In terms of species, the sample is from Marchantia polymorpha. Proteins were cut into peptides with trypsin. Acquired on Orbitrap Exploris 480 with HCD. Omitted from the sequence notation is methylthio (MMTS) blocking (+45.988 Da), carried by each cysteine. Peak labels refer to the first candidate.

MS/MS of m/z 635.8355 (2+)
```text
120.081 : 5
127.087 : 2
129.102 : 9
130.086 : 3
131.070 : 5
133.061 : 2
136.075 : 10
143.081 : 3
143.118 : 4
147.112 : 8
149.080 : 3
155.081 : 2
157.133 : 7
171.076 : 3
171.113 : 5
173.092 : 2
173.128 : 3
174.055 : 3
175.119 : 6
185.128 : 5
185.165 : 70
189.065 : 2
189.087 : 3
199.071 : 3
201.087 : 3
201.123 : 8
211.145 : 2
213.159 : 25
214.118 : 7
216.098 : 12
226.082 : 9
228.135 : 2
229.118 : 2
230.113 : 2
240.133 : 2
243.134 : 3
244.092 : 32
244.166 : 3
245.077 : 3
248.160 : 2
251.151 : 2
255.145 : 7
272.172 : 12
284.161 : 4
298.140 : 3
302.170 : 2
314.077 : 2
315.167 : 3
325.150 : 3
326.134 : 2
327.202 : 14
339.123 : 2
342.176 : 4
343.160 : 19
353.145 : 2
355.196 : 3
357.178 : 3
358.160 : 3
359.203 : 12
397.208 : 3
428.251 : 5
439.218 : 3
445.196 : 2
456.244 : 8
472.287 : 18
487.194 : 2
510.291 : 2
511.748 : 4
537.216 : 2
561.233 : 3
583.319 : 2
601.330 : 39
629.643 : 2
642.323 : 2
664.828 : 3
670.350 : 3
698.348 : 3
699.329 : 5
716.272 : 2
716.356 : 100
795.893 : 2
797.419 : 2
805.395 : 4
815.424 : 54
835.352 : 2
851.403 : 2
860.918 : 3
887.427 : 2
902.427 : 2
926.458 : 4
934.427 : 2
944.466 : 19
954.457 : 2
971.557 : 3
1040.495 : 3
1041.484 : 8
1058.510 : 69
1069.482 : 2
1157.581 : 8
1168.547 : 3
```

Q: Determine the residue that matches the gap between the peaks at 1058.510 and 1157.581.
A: That is a gap of 99.071, so it matches valine (V) (residue mass 99.068).

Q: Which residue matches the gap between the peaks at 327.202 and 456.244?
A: They sit 129.042 apart, and that matches glutamate (E) (residue mass 129.043).

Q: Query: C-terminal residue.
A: Arginine, written R.

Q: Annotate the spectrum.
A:
internal LS-CO: 173.128
y1: 175.119
a2: 185.165
internal LS: 201.123
b2: 213.159
internal VN: 214.118
internal NE-CO: 216.098
internal NE-H2O: 226.082
internal EV: 229.118
internal EL: 243.134
internal NE: 244.092
internal N[+0.9840]E: 245.077
y2-NH3: 255.145
y2: 272.172
internal VNE-H2O: 325.150
b3: 327.202
y3-NH3: 342.176
internal VNE: 343.160
internal N[+0.9840]EL: 358.160
y3: 359.203
a4: 428.251
b4-NH3: 439.218
b4: 456.244
y4: 472.287
y5-H2O: 583.319
y5: 601.330
y6-H2O: 698.348
y6-NH3: 699.329
y6: 716.356
y7-H2O: 797.419
y7: 815.424
y8-H2O: 926.458
y8: 944.466
y9-H2O: 1040.495
y9-NH3: 1041.484
y9: 1058.510
y10: 1157.581

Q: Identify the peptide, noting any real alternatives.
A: LVNEVN[+0.9840]ELSPR
Posterior probability: 0.99

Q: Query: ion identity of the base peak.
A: The peak at m/z 716.356 belongs to y6, i.e. the last 6 residues (NELSPR), charge 1+.

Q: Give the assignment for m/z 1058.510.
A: The peak at m/z 1058.510 is the ion y9, which here means the last 9 residues (NEVNELSPR), charge 1+.

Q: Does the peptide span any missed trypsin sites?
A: No.

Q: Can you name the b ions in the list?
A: b2, b3 and b4.